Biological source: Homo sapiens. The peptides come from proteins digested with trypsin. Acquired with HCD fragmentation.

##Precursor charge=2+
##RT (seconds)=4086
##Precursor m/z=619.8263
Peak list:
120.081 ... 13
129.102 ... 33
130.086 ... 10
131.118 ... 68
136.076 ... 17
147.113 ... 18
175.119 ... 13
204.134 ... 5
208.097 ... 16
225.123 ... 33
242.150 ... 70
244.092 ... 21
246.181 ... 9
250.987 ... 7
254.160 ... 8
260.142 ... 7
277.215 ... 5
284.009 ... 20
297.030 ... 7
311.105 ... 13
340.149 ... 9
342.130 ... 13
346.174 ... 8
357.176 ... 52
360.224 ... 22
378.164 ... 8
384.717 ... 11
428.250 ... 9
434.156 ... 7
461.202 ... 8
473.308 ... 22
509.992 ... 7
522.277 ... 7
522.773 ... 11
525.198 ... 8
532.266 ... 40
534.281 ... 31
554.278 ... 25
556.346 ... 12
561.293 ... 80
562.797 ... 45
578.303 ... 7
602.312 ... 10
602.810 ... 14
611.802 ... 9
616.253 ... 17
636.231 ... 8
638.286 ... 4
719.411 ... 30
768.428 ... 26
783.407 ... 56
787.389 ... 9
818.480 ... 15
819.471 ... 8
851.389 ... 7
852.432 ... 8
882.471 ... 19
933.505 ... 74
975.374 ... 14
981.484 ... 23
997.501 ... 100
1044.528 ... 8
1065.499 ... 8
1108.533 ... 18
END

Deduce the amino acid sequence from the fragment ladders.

Neutral mass 1237.638 Da (precursor m/z 619.8263, 2+).

y series (read from the C-terminus; start 19.018, water plus a proton):
y1 147.113: +128.095 = K
y2 246.181: +99.068 = V
y3 360.224: +114.043 = N
y4 473.308: +113.084 = L/I
y6 783.407: +310.099 = maybe M(+15.99) + Y; order not shown
y7 882.471: +99.064 = V
y8 997.501: +115.030 = D
Delta mass, final y ion to intact peptide (MH+): 241.14 = maybe L/I + Q; order not shown

b series read N-terminus first; origin at a proton (1.007):
b2 242.150: +241.143 = maybe L/I + Q; order not shown
b3 357.176: +115.026 = D

These singly charged ions give only part of the sequence: [241.143 Da]DV[310.099 Da]LNVK. Mass does not tell L from I, so L stands for either.

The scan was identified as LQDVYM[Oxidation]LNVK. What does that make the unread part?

The gap of 241.143 is LQ, calculated 241.143.
The gap of 310.099 is YM[Oxidation], calculated 310.099.
Total: 1237.638 Da calculated, 1237.638 Da from the precursor.

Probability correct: 99%
Annotation:
y1-18 129.102
y1-17 130.086
Y immonium 136.076
y1 147.113
b2-17 225.123
b2 242.150
y2 246.181
b3-17 340.149
b3 357.176
y3 360.224
int DVY 378.164
y4 473.308
int DVYM[Oxidation] 525.198
y9-18^2+ 554.278
y5-64 556.346
y6-64 719.411
y6 783.407
y7-64 818.480
y7 882.471
y8-64 933.505
y8 997.501
y9-17 1108.533